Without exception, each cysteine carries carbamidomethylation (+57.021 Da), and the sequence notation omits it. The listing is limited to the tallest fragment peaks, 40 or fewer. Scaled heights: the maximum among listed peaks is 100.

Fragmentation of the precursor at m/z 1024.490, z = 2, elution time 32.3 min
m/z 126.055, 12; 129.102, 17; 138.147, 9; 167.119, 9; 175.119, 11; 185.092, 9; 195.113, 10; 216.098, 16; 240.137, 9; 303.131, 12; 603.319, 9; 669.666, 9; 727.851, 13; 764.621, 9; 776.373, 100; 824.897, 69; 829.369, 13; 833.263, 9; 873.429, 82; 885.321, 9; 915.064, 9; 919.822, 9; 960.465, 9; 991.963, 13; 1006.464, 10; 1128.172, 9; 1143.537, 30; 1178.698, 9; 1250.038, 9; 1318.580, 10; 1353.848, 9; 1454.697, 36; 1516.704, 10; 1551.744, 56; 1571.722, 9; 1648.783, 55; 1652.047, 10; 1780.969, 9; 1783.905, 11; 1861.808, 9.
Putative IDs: {"SQSPPPPVDWKTYTSSDR": "highly likely, 90%"}
PTMs: none
Calculated monoisotopic mass: 2046.9647 Da
Intensity explained: 68%
Bonds covered: 8 of 17
Measured neutral mass: 2046.965 Da
Annotation: 175.119 y1 | 829.369 y7 | 1143.537 y9 | 1454.697 y12 | 727.851 y12 2+ | 1551.744 y13 | 776.373 y13 2+ | 1648.783 y14 | 824.897 y14 2+ | 873.429 y15 2+ | 216.098 b2 | 303.131 b3 | 167.119 PP-CO internal | 185.092 SP internal | 195.113 PP internal

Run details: Experimental condition: run type: standard. The data were collected using HCD fragmentation. No biological sample was used; the peptides were synthesised.